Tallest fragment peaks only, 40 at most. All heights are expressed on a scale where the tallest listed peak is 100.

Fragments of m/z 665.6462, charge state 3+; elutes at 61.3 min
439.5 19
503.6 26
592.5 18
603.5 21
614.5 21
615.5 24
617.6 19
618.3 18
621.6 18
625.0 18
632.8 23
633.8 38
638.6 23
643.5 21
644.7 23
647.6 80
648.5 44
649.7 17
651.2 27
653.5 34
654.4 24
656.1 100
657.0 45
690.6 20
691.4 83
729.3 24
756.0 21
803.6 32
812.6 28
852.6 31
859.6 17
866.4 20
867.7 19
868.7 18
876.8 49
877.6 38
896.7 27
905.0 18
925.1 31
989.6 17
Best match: EIELEDPYEN(+0.98)M(+15.99)GAQLVK
Confidence in the match: 0.95
Precursor mass error: -1.1 ppm
Explained intensity: 24%
Protein match: Chaperonin GroEL (groEL, A0A1M5YVS5)
Organism: Butyrivibrio fibrisolvens
Precursor neutral mass: 1993.917 Da
Residues whose order the peaks leave open: E1-I2, P7-Y8, G12-V16
Fragment annotation: y8++ (439.5), b5 (614.5), y6 (615.5), b10++ (617.6), y11++ (633.8), b6 (729.3), y13++ (756.0), y14++ (812.6), y15++ (876.8), b16++ (925.1), b8 (989.6)

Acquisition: Synthetic consortia of gut-derived bacteria were grown as single cultures, pairwise cultures and four-member communities in YCFA medium with wheat straw fiber or fructose as the carbon source. Proteomes of cell pellets and supernatants were profiled to test how community partners, versus carbon source, shape each species' protein abundance and functional overlap. Sample conditions: medium: YCFA medium. The proteins were cleaved with trypsin. Fragment ions were generated by CID. Low-resolution MS/MS; allow 0.5 m/z on fragment masses.